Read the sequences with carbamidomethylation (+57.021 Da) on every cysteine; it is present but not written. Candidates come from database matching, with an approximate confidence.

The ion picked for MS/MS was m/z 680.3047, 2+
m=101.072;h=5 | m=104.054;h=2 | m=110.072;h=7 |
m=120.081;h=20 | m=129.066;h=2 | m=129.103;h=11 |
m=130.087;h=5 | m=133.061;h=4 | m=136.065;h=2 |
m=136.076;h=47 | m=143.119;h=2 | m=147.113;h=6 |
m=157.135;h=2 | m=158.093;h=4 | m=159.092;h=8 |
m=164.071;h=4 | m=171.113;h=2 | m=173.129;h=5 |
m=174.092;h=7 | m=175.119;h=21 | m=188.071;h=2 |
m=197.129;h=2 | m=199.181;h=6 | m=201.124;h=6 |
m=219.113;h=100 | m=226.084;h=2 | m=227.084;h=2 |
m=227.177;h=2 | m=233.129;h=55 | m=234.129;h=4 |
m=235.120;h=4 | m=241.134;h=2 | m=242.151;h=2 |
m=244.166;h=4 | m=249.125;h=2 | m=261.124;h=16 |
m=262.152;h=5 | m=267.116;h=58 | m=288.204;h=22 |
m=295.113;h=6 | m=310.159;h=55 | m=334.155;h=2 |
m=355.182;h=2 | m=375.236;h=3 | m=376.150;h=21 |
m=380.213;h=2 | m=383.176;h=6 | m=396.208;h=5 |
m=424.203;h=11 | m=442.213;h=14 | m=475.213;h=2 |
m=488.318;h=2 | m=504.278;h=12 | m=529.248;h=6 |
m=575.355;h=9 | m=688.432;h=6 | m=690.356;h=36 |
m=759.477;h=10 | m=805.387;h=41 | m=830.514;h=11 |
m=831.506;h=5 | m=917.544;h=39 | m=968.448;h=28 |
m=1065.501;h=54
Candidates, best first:
1. YMPYDWSELR (prob. 0.99)
PTMs: none | Molecular formula: C63H86N14O18S | Calculated mass: 1358.5965 Da | Share of listed intensity explained: 51% | Backbone bonds with an ion: 7 of 9 | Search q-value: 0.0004 | Protein: Aldehyde dehydrogenase (SMACR_06187, A0A8S8ZXX4) | Organism: Sordaria macrospora | Residues whose order the peaks leave open: Y1-M2, S7-E8
Ions assigned:
104.054	M immonium
136.076	Y immonium
158.093	y1-17
159.092	W immonium
175.119	y1
233.129	int(PY-28)
261.124	int(PY)
267.116	a2
288.204	y2
295.113	b2
376.150	int(PYD)
504.278	y4
690.356	y5
805.387	y6
968.448	y7
1065.501	y8

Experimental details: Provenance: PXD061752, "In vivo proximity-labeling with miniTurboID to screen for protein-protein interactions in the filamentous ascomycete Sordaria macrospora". The sample derives from Sordaria macrospora. Digestion enzyme: trypsin. For these measurements the instrument was Q Exactive HF. Multiply charged fragments may be listed at their singly charged m/z, since the data were charge-deconvoluted.